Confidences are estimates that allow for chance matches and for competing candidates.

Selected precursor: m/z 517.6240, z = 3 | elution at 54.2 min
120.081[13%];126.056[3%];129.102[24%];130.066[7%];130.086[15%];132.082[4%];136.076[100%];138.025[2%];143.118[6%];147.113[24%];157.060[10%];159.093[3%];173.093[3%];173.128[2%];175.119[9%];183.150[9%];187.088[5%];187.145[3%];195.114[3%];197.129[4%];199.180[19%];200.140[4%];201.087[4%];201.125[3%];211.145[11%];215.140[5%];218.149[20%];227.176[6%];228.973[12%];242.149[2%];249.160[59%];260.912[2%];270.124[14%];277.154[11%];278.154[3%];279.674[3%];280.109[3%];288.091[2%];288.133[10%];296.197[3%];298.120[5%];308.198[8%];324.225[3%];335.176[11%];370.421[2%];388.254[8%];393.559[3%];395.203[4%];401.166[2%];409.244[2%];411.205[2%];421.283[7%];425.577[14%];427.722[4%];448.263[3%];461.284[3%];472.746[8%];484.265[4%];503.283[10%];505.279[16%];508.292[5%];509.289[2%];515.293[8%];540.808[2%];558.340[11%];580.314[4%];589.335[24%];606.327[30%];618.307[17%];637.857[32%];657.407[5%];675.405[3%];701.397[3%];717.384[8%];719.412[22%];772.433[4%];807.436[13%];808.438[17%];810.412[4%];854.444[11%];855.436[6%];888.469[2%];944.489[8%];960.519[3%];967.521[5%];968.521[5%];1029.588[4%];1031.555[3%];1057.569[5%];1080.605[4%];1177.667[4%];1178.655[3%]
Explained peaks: no assignments
Leading candidate: no reliable match
Neutral mass: 1549.850 Da

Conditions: Sample conditions: organism: Metallosphaera javensis; material: whole cells; treatment: none (host monoculture). The protease used was trypsin. Instrument used: Orbitrap Exploris 480. Fragmentation used: HCD.